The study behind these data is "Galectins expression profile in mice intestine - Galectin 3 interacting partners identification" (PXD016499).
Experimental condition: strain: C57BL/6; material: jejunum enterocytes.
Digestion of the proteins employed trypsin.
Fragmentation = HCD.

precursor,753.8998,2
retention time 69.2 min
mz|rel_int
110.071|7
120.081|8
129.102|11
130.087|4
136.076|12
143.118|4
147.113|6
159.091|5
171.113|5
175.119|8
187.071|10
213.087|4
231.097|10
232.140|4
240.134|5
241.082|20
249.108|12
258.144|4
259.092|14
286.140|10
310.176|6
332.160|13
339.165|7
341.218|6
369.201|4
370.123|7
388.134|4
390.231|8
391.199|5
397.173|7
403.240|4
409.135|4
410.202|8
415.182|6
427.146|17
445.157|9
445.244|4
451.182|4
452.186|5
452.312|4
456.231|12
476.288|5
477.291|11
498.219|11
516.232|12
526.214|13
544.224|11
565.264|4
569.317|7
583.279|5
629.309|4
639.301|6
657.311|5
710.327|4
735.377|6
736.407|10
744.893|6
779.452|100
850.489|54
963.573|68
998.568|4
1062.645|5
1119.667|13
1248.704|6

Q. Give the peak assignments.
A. y1 175.119 | y2 232.140 | y3 369.201 | y4 456.231 | y5 569.317 | y7 779.452 | y7^2+ 390.231 | y8 850.489 | y9 963.573 | y10 1062.645 | y11 1119.667 | y12 1248.704 | b2 259.092 | b3 388.134 | b4 445.157 | b5 544.224 | b6 657.311 | b2-H2O 241.082 | b3-H2O 370.123 | b4-H2O 427.146 | b5-H2O 526.214 | b6-H2O 639.301 | b7-H2O 710.327 | a2 231.097 | a5 516.232 | precursor-H2O^2+ 744.893 | int. EG 187.071 | int. EGV 286.140 | int. GVLA 341.218 | int. EEGV 415.182 | immonium H 110.071

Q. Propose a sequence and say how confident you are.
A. EEEGVLAPLLSHGR
Posterior probability: 0.99
Close rivals: none

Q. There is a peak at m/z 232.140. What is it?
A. Assignment for m/z 232.140: y2, i.e. the last 2 residues (GR), charge 1+.

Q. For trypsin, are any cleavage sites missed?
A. Missed cleavages: none.

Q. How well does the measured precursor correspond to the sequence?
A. Theoretical m/z 753.8992; mass error +0.8 ppm.

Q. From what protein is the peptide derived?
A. AP-1 complex subunit mu-2 (Ap1m2, Q9WVP1), residues 41 to 54.